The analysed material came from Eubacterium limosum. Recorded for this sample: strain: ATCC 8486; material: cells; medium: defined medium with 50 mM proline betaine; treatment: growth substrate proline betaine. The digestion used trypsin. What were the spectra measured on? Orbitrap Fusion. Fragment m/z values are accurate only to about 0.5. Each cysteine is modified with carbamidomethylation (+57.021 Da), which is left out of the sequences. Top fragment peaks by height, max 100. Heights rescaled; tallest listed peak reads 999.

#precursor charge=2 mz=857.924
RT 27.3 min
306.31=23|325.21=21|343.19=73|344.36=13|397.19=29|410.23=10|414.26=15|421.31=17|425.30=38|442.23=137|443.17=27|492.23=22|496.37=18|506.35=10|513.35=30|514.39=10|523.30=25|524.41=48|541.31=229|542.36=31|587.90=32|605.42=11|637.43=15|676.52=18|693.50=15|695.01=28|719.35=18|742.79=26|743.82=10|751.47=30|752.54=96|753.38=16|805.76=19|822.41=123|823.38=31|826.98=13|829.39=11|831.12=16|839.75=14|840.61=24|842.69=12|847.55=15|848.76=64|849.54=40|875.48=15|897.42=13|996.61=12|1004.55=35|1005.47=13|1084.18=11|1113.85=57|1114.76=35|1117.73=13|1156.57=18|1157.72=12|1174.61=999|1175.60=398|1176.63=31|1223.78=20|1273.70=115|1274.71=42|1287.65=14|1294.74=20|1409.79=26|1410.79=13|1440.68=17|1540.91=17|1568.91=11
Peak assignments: y2+ at 306.31 | b3-H2O+ at 325.21 | b3+ at 343.19 | b4-NH3+ at 425.30 | b4+ at 442.23 | b4+ isotope at 443.17 | y4+ at 492.23 | a5+ at 513.35 | b5-H2O+ at 523.30 | b5-NH3+ at 524.41 | b5+ at 541.31 | b5+ isotope at 542.36 | y10++ at 587.90 | y6+ at 719.35 | y13++ at 751.47 | y10+ at 1174.61 | y10+ isotope at 1175.60 | y11+ at 1273.70 | y11+ isotope at 1274.71 | b13+ at 1409.79 | b13+ isotope at 1410.79
Rank 1: VNEVVPTEQNIADMR (secure)
Modified residues: none
Formula: C71H119N21O26S
Monoisotopic mass: 1713.8356 Da
Intensity explained: 68%
Cleavages seen: 7 of 14
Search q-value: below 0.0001
Order not fixed by the main ion series: V1-N2, P6-Q9, N10-I11, A12-D13, M14-R15